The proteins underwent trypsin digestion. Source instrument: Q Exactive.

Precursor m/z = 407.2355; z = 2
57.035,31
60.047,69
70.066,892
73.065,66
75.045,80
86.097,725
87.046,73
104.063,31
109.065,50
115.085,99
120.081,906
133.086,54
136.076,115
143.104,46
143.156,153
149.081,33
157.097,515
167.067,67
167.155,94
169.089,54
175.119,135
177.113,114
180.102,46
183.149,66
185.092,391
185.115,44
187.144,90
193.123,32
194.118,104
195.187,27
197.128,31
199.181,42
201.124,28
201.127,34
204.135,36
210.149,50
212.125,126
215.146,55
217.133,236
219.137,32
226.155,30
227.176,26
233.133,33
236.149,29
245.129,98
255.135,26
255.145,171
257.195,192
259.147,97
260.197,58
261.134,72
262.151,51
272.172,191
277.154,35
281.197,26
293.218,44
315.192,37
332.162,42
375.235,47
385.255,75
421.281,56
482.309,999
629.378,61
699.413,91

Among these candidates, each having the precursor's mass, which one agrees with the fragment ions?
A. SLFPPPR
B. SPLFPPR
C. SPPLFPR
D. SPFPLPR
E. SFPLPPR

D = SPFPLPR. Matching b and y ions: 3 for A, 5 for B, 5 for C, 8 for D and 4 for E.

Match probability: 0.99
Ions assigned: Imm-P = 70.066, Imm-L/I = 86.097, Imm-F = 120.081, a(2) = 157.097, y(1) = 175.119, b(2) = 185.092, internal PF-CO = 217.133, internal PF = 245.129, y(2)-NH3 = 255.145, y(2) = 272.172, y(5)²⁺ = 315.192, b(3) = 332.162, y(3) = 385.255, y(4) = 482.309, y(5) = 629.378